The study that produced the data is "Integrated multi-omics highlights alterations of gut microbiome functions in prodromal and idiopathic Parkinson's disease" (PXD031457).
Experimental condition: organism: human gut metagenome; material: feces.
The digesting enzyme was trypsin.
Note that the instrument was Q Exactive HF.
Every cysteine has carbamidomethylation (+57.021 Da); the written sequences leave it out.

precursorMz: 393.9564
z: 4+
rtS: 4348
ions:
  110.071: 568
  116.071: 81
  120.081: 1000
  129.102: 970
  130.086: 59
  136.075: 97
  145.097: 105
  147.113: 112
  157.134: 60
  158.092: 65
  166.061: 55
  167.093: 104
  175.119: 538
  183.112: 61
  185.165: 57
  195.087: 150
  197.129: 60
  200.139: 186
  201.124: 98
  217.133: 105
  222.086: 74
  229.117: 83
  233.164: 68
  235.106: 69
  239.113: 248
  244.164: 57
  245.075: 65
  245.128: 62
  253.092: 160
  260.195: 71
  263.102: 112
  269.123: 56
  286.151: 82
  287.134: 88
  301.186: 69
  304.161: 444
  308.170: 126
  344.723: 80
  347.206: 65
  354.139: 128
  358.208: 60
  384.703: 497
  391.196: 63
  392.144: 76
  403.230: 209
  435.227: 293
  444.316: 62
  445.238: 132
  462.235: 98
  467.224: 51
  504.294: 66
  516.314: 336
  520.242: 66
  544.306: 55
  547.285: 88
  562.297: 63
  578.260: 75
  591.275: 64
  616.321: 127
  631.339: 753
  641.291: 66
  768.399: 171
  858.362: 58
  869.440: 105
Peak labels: imm. F at 120.08; y5 at 631.34; imm. H at 110.07; y1 at 175.12; y6²⁺ at 384.70; y2 at 304.16; y4 at 516.31; y7²⁺ at 435.23; internal TH at 239.11; y3 at 403.23; b2 at 200.14; y6 at 768.40; internal HD at 253.09; internal THD at 354.14; internal FD at 263.10; y7 at 869.44; b4 at 462.24; internal DL-CO at 201.12; y2-NH3 at 287.13; y9-H2O²⁺ at 547.29; internal DL at 229.12; y2-H2O at 286.15; internal FDE at 392.14; internal FD-CO at 235.11; b9-H2O²⁺ at 520.24; y1-NH3 at 158.09; b3 at 347.21; internal DE at 245.08; b5 at 591.28; internal KFD at 391.20; b2-NH3 at 183.11; internal LTHD at 467.22
Match: AKFDELTHDLVER [99%]
Modified residues: none
Precursor error: +1.3 ppm
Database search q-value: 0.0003